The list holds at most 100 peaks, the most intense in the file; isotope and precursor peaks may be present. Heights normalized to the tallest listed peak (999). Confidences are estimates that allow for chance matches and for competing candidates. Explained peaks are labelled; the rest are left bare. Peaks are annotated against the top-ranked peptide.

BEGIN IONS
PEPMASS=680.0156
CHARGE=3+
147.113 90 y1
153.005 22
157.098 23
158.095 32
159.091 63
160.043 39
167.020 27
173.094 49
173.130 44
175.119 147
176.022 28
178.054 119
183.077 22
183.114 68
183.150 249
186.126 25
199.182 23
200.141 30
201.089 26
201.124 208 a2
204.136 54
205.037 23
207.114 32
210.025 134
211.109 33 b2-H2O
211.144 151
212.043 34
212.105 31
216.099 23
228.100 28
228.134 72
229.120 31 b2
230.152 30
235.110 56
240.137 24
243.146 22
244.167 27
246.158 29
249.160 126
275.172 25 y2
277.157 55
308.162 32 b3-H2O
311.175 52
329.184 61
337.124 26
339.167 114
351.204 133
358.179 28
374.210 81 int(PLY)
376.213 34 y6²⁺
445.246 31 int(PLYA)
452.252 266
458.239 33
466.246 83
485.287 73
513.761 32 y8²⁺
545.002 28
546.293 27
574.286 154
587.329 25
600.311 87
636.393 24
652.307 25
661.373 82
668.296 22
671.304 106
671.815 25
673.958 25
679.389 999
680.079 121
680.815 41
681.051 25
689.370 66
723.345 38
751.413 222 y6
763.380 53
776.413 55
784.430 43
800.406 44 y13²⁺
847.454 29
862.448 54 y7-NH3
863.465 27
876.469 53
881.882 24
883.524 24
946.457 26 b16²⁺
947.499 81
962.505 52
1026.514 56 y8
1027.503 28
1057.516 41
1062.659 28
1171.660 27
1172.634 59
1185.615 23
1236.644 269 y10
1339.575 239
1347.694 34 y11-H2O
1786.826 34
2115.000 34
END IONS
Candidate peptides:
#1 EVPLYAEPIM(+15.99)QPEHLQK - very strong
Mods: oxidation on M10 | Chemical formula: C92H144N22O28S | From protein: A-factor-processing enzyme (STE23, Q06010)

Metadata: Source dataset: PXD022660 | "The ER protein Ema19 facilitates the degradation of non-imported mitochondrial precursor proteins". The study's record names Chlamydomonas reinhardtii and Saccharomyces cerevisiae. Recorded for this sample: material: cell lysate; medium: full medium with 2% glucose; extract: GFP-Trap co-immunoprecipitation, on-bead tryptic digest. Proteolysis was carried out with trypsin. Measured on Q Exactive HF. Multiply charged fragments may be listed at their singly charged m/z, since the data were charge-deconvoluted.